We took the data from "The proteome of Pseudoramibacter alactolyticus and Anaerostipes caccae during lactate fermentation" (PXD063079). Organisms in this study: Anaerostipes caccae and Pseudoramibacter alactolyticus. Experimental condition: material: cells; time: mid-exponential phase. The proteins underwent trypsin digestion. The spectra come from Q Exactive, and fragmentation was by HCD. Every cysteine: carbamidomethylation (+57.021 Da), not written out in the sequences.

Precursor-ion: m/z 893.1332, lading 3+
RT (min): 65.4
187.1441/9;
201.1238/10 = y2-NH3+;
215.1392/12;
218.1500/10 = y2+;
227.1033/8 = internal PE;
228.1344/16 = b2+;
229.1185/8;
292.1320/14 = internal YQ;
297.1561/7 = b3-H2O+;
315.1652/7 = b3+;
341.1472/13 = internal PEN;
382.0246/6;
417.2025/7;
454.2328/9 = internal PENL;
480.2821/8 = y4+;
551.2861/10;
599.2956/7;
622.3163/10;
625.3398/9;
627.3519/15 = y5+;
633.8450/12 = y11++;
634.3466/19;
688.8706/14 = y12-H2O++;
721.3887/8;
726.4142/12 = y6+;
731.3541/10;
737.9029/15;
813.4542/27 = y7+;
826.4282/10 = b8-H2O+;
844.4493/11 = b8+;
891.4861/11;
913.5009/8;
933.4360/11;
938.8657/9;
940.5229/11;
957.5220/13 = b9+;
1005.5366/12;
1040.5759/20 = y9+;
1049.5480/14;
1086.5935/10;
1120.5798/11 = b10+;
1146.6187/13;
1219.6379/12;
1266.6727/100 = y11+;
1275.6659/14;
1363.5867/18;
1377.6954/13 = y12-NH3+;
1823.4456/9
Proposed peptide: LNSLSSLEIYYQPENLSVFYVAK
Confidence: 99%
Modifications: none
Backbone bonds with an ion: 12 of 22
Protein match: Uncharacterized protein (ANACAC_01589, B0MDE6)
Residues the ladder does not order: L1-N2, L4-E8, Y11-Q12, P13-E14, N15-L16, Y20-V21, A22-K23